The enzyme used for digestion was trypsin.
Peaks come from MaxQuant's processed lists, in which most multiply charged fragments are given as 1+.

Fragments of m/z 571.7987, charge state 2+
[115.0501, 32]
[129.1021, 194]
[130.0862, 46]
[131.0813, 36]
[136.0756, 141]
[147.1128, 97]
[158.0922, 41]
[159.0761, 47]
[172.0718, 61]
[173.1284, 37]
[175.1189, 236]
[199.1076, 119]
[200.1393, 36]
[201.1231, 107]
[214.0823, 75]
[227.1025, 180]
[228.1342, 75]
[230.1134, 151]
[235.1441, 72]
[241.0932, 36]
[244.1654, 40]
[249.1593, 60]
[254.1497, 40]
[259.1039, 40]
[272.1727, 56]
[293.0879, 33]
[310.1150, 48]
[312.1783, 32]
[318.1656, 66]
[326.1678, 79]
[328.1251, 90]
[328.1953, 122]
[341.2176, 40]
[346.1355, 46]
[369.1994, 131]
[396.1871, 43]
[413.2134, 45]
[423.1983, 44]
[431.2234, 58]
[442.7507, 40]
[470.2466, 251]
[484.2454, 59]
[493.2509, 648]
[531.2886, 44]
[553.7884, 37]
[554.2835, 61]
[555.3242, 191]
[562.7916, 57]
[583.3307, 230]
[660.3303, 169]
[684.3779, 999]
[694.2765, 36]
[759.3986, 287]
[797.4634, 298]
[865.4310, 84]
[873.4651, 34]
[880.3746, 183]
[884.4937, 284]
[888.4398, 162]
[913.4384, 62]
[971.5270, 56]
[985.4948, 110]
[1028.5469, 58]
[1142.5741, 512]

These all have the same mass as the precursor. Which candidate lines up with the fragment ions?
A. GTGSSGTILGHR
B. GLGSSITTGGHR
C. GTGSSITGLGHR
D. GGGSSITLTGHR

D. b and y ions with a match: 4 for A, 4 for B, 4 for C and 15 for D.

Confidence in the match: very high, 99%
Peak assignments:
* 115.05 = b2
* 158.09 = y1-NH3
* 172.07 = b3
* 175.12 = y1
* 241.09 = b4-H2O
* 259.10 = b4
* 312.18 = y2
* 328.13 = b5-H2O
* 346.14 = b5
* 369.20 = y3
* 442.75 = y8++
* 470.25 = y4
* 562.79 = precursor-H2O++
* 583.33 = y5
* 684.38 = y6
* 797.46 = y7
* 884.49 = y8
* 971.53 = y9
* 1028.55 = y10